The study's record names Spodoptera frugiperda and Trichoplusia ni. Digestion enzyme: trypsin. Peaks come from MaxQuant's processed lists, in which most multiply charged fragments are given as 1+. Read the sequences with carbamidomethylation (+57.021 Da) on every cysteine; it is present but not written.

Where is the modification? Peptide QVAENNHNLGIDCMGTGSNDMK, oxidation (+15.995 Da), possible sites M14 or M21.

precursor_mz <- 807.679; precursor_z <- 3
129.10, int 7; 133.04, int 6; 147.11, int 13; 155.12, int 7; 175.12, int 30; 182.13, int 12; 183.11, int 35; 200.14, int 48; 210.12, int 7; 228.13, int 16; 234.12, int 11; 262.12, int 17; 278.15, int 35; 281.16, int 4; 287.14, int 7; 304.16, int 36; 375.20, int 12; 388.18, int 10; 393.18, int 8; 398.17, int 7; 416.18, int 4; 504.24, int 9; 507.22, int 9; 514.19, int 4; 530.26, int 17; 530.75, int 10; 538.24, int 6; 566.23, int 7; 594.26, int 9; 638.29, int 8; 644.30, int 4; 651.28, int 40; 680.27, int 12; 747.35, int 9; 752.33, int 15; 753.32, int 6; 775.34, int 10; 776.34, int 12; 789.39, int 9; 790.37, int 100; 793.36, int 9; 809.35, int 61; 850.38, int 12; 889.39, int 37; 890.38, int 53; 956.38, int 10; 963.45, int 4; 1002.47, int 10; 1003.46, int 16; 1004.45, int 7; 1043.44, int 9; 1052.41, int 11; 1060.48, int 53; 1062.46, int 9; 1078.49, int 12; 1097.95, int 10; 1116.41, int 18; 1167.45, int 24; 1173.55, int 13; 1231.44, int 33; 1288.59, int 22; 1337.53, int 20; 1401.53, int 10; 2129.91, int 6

Assigned site M14: QVAENNHNLGIDCM[Oxidation]GTGSNDMK. y2 at 278.15, y6 at 651.28 and y8 at 809.35 will fit M14 but will not fit M21.

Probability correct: 99%
Peak annotations: [(129.10, "y1-H2O"), (133.04, "immonium C(cam)"), (147.11, "y1"), (200.14, "a2"), (210.12, "b2-H2O"), (228.13, "b2"), (278.15, "y2"), (281.16, "b3-H2O"), (388.18, "b7-H2O²⁺"), (393.18, "y3"), (507.22, "y4"), (530.26, "b10-H2O²⁺"), (594.26, "y5"), (638.29, "b6-H2O"), (644.30, "b12-H2O²⁺"), (651.28, "y6"), (752.33, "y7"), (775.34, "b7-H2O"), (776.34, "b7-NH3"), (793.36, "b7"), (809.35, "y8"), (889.39, "b8-H2O"), (890.38, "b8-NH3"), (956.38, "y9"), (1002.47, "b9-H2O"), (1003.46, "b9-NH3"), (1052.41, "y10-CH4SO"), (1060.48, "b10-NH3"), (1116.41, "y10"), (1231.44, "y11"), (1288.59, "b12-NH3"), (1401.53, "y13"), (2129.91, "y20-CH4SO")]